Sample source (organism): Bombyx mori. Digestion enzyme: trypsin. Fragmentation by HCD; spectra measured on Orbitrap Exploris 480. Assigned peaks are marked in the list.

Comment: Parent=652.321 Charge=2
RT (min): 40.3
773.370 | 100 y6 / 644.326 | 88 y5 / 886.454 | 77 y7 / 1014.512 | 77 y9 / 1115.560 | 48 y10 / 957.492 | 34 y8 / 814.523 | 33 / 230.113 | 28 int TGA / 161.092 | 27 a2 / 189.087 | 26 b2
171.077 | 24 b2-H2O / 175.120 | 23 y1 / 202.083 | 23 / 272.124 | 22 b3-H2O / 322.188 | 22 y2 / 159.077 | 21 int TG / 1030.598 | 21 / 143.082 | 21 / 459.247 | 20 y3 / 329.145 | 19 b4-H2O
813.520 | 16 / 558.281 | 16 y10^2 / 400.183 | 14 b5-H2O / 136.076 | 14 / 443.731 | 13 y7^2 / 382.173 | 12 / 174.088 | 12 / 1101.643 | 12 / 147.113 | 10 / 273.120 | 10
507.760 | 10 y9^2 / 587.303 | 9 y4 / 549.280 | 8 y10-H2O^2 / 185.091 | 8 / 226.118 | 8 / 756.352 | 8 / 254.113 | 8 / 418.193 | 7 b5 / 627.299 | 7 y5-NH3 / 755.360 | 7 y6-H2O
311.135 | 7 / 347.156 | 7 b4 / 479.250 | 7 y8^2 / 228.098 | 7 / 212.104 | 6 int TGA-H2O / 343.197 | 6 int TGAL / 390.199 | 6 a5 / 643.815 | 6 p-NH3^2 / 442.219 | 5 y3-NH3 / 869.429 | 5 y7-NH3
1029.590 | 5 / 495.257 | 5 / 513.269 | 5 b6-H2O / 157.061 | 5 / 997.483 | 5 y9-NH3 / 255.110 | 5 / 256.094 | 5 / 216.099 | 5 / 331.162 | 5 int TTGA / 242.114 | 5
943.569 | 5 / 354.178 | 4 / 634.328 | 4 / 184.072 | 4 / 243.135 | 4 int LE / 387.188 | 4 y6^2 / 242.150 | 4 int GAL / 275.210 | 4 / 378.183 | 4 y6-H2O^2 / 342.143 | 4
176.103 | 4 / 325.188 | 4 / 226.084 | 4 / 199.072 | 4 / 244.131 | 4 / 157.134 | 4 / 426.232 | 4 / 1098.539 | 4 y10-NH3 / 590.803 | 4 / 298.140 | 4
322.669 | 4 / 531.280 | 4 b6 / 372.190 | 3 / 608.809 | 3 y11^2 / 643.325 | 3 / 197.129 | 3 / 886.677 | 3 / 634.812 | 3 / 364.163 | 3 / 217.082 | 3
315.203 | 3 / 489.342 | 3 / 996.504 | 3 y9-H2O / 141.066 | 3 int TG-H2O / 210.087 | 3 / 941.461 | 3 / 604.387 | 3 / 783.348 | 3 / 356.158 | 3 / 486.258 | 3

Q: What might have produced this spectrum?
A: STTGALEGQHFR
How sure: 99%